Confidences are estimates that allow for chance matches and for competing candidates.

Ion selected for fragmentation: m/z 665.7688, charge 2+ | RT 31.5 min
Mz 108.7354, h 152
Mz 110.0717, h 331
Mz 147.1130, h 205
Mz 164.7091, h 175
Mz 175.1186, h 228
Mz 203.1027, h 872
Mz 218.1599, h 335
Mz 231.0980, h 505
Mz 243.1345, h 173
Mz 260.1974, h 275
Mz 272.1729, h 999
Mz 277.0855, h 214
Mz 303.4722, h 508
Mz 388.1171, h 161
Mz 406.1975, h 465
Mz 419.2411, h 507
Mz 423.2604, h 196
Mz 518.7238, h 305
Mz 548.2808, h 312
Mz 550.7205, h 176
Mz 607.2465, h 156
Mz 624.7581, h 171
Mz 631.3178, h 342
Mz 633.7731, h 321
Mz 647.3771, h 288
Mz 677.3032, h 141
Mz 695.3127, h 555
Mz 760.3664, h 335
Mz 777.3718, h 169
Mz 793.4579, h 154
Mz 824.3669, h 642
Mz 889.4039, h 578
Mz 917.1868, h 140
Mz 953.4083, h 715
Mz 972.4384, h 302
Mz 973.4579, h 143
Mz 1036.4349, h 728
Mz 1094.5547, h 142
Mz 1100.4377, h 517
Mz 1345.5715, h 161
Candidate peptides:
1) TEM[+15.9949]EEM[+15.9949]EFPR, probability 0.99
PTMs: oxidation on M3 and oxidation on M6; Elemental formula: C54H83N13O22S2; Explained intensity: 65%; Bonds covered: 8 of 9; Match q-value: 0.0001; Protein match: Glycogen [starch] synthase (Glys, Q9VFC8)
Marked peaks: {"175.1186": "y1", "203.1027": "a2", "231.0980": "b2", "272.1729": "y2", "277.0855": "internal EM[+15.9949]", "419.2411": "y3", "518.7238": "y8-CH4SO 2+", "548.2808": "y4", "550.7205": "y8 2+", "631.3178": "y5-CH4SO", "633.7731": "parent-CH4SO 2+", "677.3032": "y5-H2O", "695.3127": "y5", "760.3664": "y6-CH4SO", "824.3669": "y6", "889.4039": "y7-CH4SO", "953.4083": "y7", "1036.4349": "y8-CH4SO", "1100.4377": "y8"}

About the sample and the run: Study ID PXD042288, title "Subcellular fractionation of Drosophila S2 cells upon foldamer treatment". Sampled organism(s): Drosophila melanogaster. Sample conditions: material: cultured cells; medium: Schneider's Drosophila medium; time: 48 h. Protein digestion was performed with trypsin. Fragmentation: HCD; instrument: Q Exactive HF.